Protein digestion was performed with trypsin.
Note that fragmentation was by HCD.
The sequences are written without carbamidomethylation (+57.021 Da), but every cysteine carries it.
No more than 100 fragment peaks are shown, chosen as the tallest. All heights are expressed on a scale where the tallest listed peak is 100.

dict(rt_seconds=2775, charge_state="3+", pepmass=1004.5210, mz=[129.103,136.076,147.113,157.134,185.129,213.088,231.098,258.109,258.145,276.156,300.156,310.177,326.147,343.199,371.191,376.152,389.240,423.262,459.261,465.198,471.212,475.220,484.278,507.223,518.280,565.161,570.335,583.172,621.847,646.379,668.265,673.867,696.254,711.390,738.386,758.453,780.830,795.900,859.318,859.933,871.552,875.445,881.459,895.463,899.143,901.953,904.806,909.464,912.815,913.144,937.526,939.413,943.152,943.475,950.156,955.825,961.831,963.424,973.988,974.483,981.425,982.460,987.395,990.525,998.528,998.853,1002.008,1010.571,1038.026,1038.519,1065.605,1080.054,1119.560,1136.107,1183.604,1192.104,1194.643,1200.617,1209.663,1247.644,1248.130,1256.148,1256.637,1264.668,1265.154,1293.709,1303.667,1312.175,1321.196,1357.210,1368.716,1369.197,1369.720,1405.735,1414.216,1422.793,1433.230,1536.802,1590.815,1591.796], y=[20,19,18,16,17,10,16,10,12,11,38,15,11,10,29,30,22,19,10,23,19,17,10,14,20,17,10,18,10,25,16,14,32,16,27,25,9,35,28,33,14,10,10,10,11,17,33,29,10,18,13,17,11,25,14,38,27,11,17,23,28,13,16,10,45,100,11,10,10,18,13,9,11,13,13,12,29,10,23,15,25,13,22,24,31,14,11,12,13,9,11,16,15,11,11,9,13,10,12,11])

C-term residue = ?
K = lysine.

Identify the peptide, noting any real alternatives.
LADALQELRAQHEDQVEQYKKELEK
Assignment confidence: 0.99

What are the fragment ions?
998.85	p-NH3+++
998.53	p-H2O+++
300.16	b3+
795.90	b14++
859.93	b15++
904.81	y22+++
1194.64	y9+
909.46	b16++
371.19	b4+
738.39	b13++
646.38	y5+
1209.66	b11+
974.48	b17++ iso1
389.24	y3+
518.28	y4+
129.10	y1-H2O+
136.08	Y immonium
1038.52	b18++ iso1
147.11	y1+
973.99	b17++
185.13	b2+
901.95	y14++
157.13	a2+
711.39	y11++
1247.64	b21++
1293.71	y10+
673.87	b12++
1136.11	y18++
1321.20	y21++
1433.23	b24++
1065.61	y8+
1183.60	b20++
937.53	y7+
1256.15	y20-NH3++
258.15	y2-H2O+
1312.18	b22++
1590.82	b14+
1192.10	y19-NH3++
276.16	y2+
1303.67	b22-NH3++
1119.56	b19++
1414.22	y23++
1368.72	b23++
943.15	y23+++
1010.57	b9+
258.11	internal QE
1536.80	y12+
1038.03	b18++
1200.62	y19++
343.20	a4+
484.28	b5+